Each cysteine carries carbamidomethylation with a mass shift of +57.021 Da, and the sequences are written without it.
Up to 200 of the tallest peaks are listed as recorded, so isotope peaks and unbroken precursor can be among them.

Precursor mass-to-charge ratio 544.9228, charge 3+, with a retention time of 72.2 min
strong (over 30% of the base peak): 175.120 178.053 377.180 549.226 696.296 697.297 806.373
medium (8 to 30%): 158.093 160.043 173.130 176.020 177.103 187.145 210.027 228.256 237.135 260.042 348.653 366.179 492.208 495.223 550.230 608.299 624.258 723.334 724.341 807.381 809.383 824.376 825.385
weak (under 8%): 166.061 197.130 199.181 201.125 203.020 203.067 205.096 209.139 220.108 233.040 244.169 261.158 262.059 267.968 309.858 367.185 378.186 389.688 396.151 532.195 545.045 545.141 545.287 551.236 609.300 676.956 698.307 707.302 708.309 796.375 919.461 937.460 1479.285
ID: VHEELDTIFGDSDR
Estimated confidence: firm, 99%
Modifications: none
Molecular formula: C69H105N19O27
Monoisotopic mass: 1631.7427 Da
Error: +2.3 ppm
Share of listed intensity explained: 71%
Backbone bonds with an ion: 11 of 13
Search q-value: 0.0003
Precursor neutral mass: 1631.747 Da
Residues whose order the peaks leave open: V1-H2, S12-D13
Matched peaks:
  158.093 y1-NH3
  175.120 y1
  177.103 internal FG-CO
  203.067 internal DS
  205.096 internal FG
  209.139 a2
  237.135 b2
  261.158 internal IF
  348.653 y6^2
  366.179 b3
  367.185 b3 M+1
  377.180 y3
  378.186 y3 M+1
  396.151 internal HEE
  492.208 y4
  495.223 b4
  532.195 y5-NH3
  549.226 y5
  550.230 y5 M+1
  551.236 y5 M+2
  608.299 b5
  609.300 b5 M+1
  696.296 y6
  697.297 y6 M+1
  723.334 b6
  724.341 b6 M+1
  806.373 b7-H2O
  807.381 b7-H2O M+1
  809.383 y7
  824.376 b7
  825.385 b7 M+1
  919.461 b8-H2O
  937.460 b8

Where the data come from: In terms of species, the sample is from Temnothorax nylanderi. Proteins were digested with trypsin. Measured on Q Exactive HF (HCD).